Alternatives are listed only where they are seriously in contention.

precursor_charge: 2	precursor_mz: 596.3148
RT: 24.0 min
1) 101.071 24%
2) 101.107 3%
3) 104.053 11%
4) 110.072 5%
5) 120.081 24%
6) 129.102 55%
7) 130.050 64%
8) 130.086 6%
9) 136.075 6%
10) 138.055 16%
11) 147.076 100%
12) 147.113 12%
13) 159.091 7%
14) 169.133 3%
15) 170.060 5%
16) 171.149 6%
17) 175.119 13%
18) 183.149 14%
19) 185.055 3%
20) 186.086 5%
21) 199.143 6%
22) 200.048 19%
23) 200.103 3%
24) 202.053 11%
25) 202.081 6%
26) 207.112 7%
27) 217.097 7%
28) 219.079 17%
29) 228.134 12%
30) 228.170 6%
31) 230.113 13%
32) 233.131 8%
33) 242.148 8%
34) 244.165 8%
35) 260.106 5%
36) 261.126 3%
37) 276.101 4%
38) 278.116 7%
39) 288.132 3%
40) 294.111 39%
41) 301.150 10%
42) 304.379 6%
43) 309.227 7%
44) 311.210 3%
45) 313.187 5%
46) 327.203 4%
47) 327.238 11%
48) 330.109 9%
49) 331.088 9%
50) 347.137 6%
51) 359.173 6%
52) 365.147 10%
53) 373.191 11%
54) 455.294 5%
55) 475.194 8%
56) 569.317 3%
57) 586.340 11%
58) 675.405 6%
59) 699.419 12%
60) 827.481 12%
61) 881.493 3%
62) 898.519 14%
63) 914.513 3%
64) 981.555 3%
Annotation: 147.076 [y1]; 294.111 [y2]; 365.147 [y3]; 228.170 [b2]; 327.238 [b3]; 455.294 [b4]; 586.340 [b5]; 699.419 [b6]; 827.481 [b7]; 898.519 [b8]; 130.050 [y1-NH3]; 230.113 [y2-CH4SO]; 276.101 [y2-H2O]; 301.150 [y3-CH4SO]; 347.137 [y3-H2O]; 475.194 [y4-H2O]; 309.227 [b3-H2O]; 569.317 [b5-NH3]; 881.493 [b8-NH3]; 981.555 [b9-CH4SO]; 101.107 [a1]; 171.149 [internal VV-CO]; 199.143 [internal VV]; 200.103 [internal QA]; 219.079 [internal AM[+15.9949]]; 228.134 [internal VQ]; 242.148 [internal LQ]; 260.106 [internal QM]; 313.187 [internal LQA]; 327.203 [internal VVQ]; 359.173 [internal VQM]; 373.191 [internal QML]; 101.071 [imm(Q)]; 104.053 [imm(M)]
Possible sequences:
  KVVQMLQAM[+15.9949]Q, 0.99
Elemental formula: C50H90N14O15S2; Error: -0.1 ppm; Share of listed intensity explained: 61%; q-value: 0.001; Observed mass: 1190.615 Da

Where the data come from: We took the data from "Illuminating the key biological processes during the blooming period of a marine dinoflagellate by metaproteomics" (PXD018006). Species sampled: Prorocentrum donghaiense. Experimental condition: material: cells (field phytoplankton); setting: coastal sea, dinoflagellate bloom area; extract: tryptic peptides, high-pH reversed-phase fraction. The peptides come from proteins digested with trypsin. Instrument: Q Exactive HF; fragmentation: HCD.